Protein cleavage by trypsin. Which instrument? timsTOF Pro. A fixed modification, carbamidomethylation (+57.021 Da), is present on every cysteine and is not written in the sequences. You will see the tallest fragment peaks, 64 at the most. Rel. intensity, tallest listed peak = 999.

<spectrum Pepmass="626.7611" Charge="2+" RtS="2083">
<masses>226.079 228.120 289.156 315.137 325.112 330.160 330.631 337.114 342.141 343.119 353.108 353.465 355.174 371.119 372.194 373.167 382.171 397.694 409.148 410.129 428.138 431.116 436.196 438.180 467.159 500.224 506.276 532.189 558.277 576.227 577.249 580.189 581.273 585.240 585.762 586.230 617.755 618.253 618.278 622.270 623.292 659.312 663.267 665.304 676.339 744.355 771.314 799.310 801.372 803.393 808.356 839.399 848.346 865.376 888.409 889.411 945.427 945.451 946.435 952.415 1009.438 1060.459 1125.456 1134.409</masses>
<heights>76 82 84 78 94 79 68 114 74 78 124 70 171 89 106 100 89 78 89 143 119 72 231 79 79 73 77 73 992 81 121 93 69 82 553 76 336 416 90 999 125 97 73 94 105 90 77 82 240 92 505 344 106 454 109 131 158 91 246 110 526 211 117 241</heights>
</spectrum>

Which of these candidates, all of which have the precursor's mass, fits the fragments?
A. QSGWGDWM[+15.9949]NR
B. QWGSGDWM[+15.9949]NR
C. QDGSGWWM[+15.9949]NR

Candidate C, QDGSGWWM[+15.9949]NR.

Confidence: secure, 99%
Peak labels:
| m/z | ion |
|---|---|
| 226.08 | b2-H2O |
| 289.16 | y2 |
| 371.12 | b4-NH3 |
| 428.14 | b5-NH3 |
| 436.20 | y3 |
| 558.28 | y4-CH4SO |
| 617.76 | p-H2O 2+ |
| 618.25 | p-NH3 2+ |
| 622.27 | y4 |
| 744.36 | y5-CH4SO |
| 799.31 | b7-H2O |
| 808.36 | y5 |
| 848.35 | y6-NH3 |
| 865.38 | y6 |
| 888.41 | y7-CH4SO |
| 945.43 | y8-CH4SO |
| 952.42 | y7 |
| 1009.44 | y8 |
| 1060.46 | y9-CH4SO |